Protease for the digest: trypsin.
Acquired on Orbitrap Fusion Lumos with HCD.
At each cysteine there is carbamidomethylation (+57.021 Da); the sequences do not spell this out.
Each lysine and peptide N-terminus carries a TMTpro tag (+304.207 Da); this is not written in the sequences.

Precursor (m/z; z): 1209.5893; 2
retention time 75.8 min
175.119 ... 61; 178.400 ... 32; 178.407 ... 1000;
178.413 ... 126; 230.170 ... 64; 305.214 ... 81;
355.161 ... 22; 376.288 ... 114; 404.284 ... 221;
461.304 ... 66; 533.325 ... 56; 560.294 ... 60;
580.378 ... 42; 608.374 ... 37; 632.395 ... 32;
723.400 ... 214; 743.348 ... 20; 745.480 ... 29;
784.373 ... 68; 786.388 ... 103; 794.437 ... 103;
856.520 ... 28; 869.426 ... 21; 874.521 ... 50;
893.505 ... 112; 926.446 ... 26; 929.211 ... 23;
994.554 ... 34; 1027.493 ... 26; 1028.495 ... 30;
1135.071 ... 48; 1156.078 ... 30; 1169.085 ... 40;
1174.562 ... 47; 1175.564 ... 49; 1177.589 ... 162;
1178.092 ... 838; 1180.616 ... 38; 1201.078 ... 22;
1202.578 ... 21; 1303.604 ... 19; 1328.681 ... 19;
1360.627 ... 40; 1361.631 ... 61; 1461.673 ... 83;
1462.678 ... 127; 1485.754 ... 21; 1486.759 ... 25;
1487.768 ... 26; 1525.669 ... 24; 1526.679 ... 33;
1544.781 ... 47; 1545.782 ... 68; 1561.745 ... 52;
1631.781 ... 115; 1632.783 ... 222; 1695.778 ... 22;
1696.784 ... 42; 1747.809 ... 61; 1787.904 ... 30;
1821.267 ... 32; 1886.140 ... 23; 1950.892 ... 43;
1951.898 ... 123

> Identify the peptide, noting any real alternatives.
1) VGFDAVTGEFTGM(ox)PEQWAR, 99%

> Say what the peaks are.
y1: 175.119
cleaved tag: 305.214
int(PEQ): 355.161
a1: 376.288
b1: 404.284
b2: 461.304
y4: 560.294
a3: 580.378
b3: 608.374
b4: 723.400
y6: 786.388
b5: 794.437
y7-64: 869.426
b6: 893.505
y8-64: 926.446
b7: 994.554
y9-64: 1027.493
y9-64+i: 1028.495
y10-64: 1174.562
y10-64+i: 1175.564
parent-64(2+): 1177.589
b9: 1180.616
parent-17(2+): 1201.078
y11-64: 1303.604
y12-64: 1360.627
y12-64+i: 1361.631
y13-64: 1461.673
y13-64+i: 1462.678
b12: 1485.754
b12+i: 1486.759
b12+2i: 1487.768
y13: 1525.669
y13+i: 1526.679
y15-64: 1631.781
b13: 1632.783
y15: 1695.778
y15+i: 1696.784
y18-64: 1950.892

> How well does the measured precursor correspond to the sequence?
Theory gives m/z 1209.5896; the error is then -0.2 ppm.

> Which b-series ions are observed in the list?
b1, b2, b3, b4, b5, b6, b7, b9, b12 and b13.

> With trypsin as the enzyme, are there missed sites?
It has none.